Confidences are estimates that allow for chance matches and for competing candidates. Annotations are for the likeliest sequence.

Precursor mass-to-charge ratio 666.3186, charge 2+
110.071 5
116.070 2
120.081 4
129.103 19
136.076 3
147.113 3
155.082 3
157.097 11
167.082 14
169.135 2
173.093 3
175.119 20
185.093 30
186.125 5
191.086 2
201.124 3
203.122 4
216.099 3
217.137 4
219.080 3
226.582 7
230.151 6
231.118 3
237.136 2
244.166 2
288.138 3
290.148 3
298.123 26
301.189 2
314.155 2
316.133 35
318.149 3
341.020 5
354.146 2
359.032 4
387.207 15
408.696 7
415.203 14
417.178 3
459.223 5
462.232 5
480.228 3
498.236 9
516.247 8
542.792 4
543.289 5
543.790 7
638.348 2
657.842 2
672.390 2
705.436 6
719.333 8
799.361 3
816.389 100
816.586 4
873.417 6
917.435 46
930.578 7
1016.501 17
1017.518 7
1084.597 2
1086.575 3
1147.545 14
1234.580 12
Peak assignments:
ion	m/z
y1	175.119
y2	290.148
y4	462.232
y7	719.333
y8	816.389
y8^2+	408.696
y9	917.435
y9^2+	459.223
y10	1016.501
y11	1147.545
y12	1234.580
b2	185.093
b3	316.133
b4	415.203
b5	516.247
y8-NH3	799.361
b2-H2O	167.082
b3-H2O	298.123
b5-H2O	498.236
a2	157.097
a3	288.138
a4	387.207
int PG	155.082
int AT	173.093
int SM-CO	191.086
int VT	201.124
int MV-CO	203.122
int SM	219.080
int MV	231.118
int SMV	318.149
Best hit: PSMVTPGAEATDR, probability 0.99
Error: +3.0 ppm
Matched intensity: 75%
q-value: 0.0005

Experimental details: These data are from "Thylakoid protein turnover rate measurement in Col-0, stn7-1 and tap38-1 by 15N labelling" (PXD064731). Species of origin: Arabidopsis thaliana. Conditions of this sample: strain: Col-0; genotype: wild type; treatment: 15N metabolic labelling. Digested with trypsin. Instrument and fragmentation method: Orbitrap Exploris 240, HCD.